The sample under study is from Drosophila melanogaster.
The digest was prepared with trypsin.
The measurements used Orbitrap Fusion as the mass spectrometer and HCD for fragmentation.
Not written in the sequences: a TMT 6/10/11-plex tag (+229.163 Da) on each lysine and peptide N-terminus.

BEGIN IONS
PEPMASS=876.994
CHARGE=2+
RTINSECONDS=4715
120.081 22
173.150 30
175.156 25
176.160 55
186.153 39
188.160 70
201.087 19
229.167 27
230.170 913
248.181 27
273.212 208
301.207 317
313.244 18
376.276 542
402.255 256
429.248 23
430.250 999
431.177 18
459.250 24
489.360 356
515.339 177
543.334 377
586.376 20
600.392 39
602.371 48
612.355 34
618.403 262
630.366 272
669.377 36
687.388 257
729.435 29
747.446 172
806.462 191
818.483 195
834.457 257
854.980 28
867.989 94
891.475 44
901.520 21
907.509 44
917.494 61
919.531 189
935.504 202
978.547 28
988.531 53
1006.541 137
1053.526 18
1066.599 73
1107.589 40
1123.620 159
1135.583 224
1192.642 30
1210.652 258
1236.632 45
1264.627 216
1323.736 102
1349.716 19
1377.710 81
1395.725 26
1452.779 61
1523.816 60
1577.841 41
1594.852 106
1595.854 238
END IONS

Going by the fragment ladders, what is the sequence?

Charge 2+ and m/z 876.994 put the neutral mass of the precursor at 1751.973 Da.

y series (read from the C-terminus; start 19.018, water plus a proton):
y1 376.276: +357.258 = K(+229.16)
y2 489.360: +113.084 = L/I
y3 618.403: +129.043 = E
y4 747.446: +129.043 = E
y5 818.483: +71.037 = A
y6 919.531: +101.048 = T
y7 1066.599: +147.068 = F
y8 1123.620: +57.021 = G
y9 1210.652: +87.032 = S
y10 1323.736: +113.084 = L/I
y11 1452.779: +129.043 = E
How far from the last y ion to MH+? 300.20 = A with the terminal +229.16

With a proton (1.007) as the starting point, the b ladder from the N-terminus reads:
b1 301.207: +300.200 = A with the terminal +229.16
b2 430.250: +129.043 = E
b3 543.334: +113.084 = L/I
b4 630.366: +87.032 = S
b5 687.388: +57.022 = G
b6 834.457: +147.069 = F
b7 935.504: +101.047 = T
b8 1006.541: +71.037 = A
b9 1135.583: +129.042 = E
b10 1264.627: +129.044 = E
b11 1377.710: +113.083 = L/I
Last b ion to MH+ minus water: 357.26 = K(+229.16)

Peptide match AEISGFTAEELK; calc. mass 1751.971 Da. The ladders do not distinguish L from I.

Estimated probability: 99%
Interpreted peaks: imm. F (120.081) | internal-AE (201.087) | cleaved tag (230.170) | a1 (273.212) | b1 (301.207) | y1 (376.276) | a2 (402.255) | b2 (430.250) | internal-TAEE (431.177) | y2 (489.360) | a3 (515.339) | b3 (543.334) | y3-H2O (600.392) | a4 (602.371) | b4-H2O (612.355) | y3 (618.403) | b4 (630.366) | b5-H2O (669.377) | b5 (687.388) | y4-H2O (729.435) | y4 (747.446) | a6 (806.462) | y5 (818.483) | b6 (834.457) | precursor-H2O++ (867.989) | y6-H2O (901.520) | a7 (907.509) | b7-H2O (917.494) | y6 (919.531) | b7 (935.504) | a8 (978.547) | b8-H2O (988.531) | b8 (1006.541) | y7 (1066.599) | a9 (1107.589) | y8 (1123.620) | b9 (1135.583) | y9-H2O (1192.642) | y9 (1210.652) | a10 (1236.632) | b10 (1264.627) | y10 (1323.736) | a11 (1349.716) | b11 (1377.710) | y11 (1452.779)